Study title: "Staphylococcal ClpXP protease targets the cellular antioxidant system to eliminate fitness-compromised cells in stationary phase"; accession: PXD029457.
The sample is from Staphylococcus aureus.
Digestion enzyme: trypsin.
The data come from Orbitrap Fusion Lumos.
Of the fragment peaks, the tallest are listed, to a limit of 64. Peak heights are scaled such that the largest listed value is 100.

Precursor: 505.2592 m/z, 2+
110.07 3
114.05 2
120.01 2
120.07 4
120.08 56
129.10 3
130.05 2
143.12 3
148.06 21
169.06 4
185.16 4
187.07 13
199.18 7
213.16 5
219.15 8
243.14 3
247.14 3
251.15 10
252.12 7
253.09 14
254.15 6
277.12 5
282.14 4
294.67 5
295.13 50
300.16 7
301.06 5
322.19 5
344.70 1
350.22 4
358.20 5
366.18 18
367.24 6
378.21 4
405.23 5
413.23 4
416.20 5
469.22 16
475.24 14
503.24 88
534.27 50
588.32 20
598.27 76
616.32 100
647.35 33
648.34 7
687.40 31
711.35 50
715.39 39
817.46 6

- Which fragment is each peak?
  110.07,immonium H
120.08,immonium F
130.05,y1-H2O
148.06,y1
185.16,int(LV-CO)
213.16,int(LV)
219.15,int(VF-CO)
247.14,int(VF)
251.15,int(HL)
252.12,b4^2
253.09,b2
277.12,y2-H2O
295.13,y2
350.22,int(HLV)
358.20,b6^2
366.18,b3
475.24,a4
503.24,b4
588.32,a5
616.32,b5
687.40,a6
715.39,b6

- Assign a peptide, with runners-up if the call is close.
  DHLHLVFE
Match confidence: 99%

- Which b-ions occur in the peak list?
  b2, b3, b4, b5 and b6.

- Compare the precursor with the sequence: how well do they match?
  Using the theoretical m/z of 505.2587, one obtains an error of +1.0 ppm.

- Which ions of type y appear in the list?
  y1 and y2.

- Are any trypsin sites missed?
  Missed cleavages: none.